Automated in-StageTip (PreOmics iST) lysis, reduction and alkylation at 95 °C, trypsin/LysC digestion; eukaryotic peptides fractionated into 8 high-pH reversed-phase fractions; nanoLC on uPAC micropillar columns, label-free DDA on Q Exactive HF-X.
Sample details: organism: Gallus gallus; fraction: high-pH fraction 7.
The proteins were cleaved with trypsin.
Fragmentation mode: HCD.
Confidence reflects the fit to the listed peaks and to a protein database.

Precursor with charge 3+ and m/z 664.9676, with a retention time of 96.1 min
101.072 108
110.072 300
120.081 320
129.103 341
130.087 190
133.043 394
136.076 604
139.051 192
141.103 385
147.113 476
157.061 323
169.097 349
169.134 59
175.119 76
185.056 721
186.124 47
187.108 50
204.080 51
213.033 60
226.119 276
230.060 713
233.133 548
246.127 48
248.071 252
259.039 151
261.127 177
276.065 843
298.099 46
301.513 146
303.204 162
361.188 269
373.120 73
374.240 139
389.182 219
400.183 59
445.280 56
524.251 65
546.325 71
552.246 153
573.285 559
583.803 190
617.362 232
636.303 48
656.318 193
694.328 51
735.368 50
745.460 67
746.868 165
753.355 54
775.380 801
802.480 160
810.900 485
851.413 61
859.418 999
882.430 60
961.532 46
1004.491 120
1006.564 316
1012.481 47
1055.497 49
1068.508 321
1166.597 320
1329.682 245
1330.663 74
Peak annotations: 147.113 y1, 303.204 y3, 374.240 y4, 445.280 y5, 546.325 y6, 617.362 y7, 802.480 y8, 1006.564 y10, 1166.597 y11, 583.803 y11^2, 746.868 y13^2, 775.380 y14^2, 810.900 y15^2, 859.418 y16^2, 573.285 y16^3, 276.065 b2, 373.120 b3, 129.103 y1-H2O, 130.087 y1-NH3, 133.043 a1, 248.071 a2, 141.103 internal PA-CO, 169.097 internal PA, 226.119 internal PAG, 389.182 internal PAGY, 552.246 internal PAGYY, 120.081 imm. F, 136.076 imm. Y
Rank 1: C[Carbamidomethyl]DPAGYYC[Carbamidomethyl]GFK[Carbamidomethyl]ATAAGVK
Posterior probability: 0.75